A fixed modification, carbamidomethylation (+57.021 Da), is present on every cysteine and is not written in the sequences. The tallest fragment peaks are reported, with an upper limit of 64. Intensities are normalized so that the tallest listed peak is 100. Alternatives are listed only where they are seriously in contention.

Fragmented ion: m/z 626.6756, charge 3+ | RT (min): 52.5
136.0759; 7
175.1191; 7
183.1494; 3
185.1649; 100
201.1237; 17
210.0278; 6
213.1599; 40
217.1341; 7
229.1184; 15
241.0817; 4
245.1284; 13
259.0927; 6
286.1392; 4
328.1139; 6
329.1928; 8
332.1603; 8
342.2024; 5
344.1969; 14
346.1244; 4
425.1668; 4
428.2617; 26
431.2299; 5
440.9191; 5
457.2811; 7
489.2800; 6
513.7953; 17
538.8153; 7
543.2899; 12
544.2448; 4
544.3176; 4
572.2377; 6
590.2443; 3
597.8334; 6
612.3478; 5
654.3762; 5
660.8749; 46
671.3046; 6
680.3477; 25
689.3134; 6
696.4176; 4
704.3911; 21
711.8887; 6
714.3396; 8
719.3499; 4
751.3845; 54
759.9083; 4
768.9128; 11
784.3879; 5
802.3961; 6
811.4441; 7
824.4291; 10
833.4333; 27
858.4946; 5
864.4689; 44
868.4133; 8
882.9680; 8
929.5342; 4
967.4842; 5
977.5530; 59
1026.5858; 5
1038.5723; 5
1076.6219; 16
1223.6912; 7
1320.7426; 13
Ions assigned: y1 = 175.1191, y3 = 329.1928, y4 = 428.2617, y5 = 543.2899, y6 = 680.3477, y7 = 751.3845, y8 = 864.4689, y9 = 977.5530, y9 2+ = 489.2800, y10 = 1076.6219, y10 2+ = 538.8153, y11 = 1223.6912, y11 2+ = 612.3478, y12 = 1320.7426, y12 2+ = 660.8749, y13 2+ = 704.3911, y14 2+ = 768.9128, y15 2+ = 833.4333, y16 2+ = 882.9680, b2 = 213.1599, b3 = 342.2024, b7 = 802.3961, y6-NH3 2+ = 332.1603, y14-H2O 2+ = 759.9083, y15-H2O 2+ = 824.4291, b7-H2O = 784.3879, a2 = 185.1649, VE-CO internal = 201.1237, PF-CO internal = 217.1341, VE internal = 229.1184, EE-H2O internal = 241.0817, PF internal = 245.1284, EE internal = 259.0927, EES-H2O internal = 328.1139, PFV internal = 344.1969, EES internal = 346.1244, SPFV internal = 431.2299, PFVL internal = 457.2811
Plausible peptides:
#1 IVEESPFVLIAHDVGPR (confidence 99%)
Modified residues: none
Chemical formula: C86H136N22O25
Theoretical neutral mass: 1877.0047 Da
Precursor mass error: +0.1 ppm
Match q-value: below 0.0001
Order taken from the database: G15-P16
Apparently also in the isolation window: MIFHANPGVIDLGVNIDHVATLR, 4+, precursor 626.34. Ions: y6 = 696.4176, b6 = 714.3396, y7 = 811.4441, b8 = 868.4133, b9 = 967.4842, y9 = 1038.5723

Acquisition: Origin (species): Cupriavidus necator H16. Proteins were digested with trypsin. Fragmentation by HCD; spectra measured on Q Exactive HF.